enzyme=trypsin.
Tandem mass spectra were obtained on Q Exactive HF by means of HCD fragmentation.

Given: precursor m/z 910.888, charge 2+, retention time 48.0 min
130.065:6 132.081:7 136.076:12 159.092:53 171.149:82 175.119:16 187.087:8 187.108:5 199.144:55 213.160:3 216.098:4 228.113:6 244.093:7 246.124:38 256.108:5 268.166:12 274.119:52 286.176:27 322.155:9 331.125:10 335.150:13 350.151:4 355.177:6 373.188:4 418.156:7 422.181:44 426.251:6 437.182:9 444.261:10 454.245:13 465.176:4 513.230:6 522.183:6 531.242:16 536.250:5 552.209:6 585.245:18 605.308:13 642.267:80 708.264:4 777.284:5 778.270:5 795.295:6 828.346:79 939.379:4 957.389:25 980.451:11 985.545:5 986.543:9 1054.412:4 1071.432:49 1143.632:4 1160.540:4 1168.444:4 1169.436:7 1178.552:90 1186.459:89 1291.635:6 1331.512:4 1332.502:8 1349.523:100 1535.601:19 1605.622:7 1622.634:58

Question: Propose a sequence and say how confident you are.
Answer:
#1 VVSWYDNEWGYSC(cam)R 99%

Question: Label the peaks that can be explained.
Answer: 136.076 Imm-Y, 159.092 Imm-W, 171.149 a2, 175.119 y1, 187.108 internal VS, 199.144 b2, 216.098 internal NE-CO, 244.093 internal NE, 246.124 internal SW-CO, 256.108 internal SW-H2O, 268.166 b3-H2O, 274.119 internal SW, 286.176 b3, 322.155 internal WY-CO, 335.150 y2, 350.151 internal WY, 355.177 internal VSW-H2O, 373.188 internal VSW, 422.181 y3, 437.182 internal SWY, 454.245 b4-H2O, 465.176 internal WYD, 522.183 internal YDNE, 536.250 internal VSWY, 552.209 internal SWYD, 585.245 y4, 642.267 y5, 828.346 y6, 939.379 y7-H2O, 957.389 y7, 1054.412 y8-NH3, 1071.432 y8, 1168.444 y9-H2O, 1169.436 y9-NH3, 1186.459 y9, 1331.512 y10-H2O, 1332.502 y10-NH3, 1349.523 y10, 1535.601 y11, 1622.634 y12

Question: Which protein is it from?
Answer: Glyceraldehyde-3-phosphate dehydrogenase 1 (gap1, P49433), residues 311 to 324.

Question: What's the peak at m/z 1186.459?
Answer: m/z 1186.459 is assigned as y9, that is, the last 9 residues (DNEWGYSCR), charge 1+.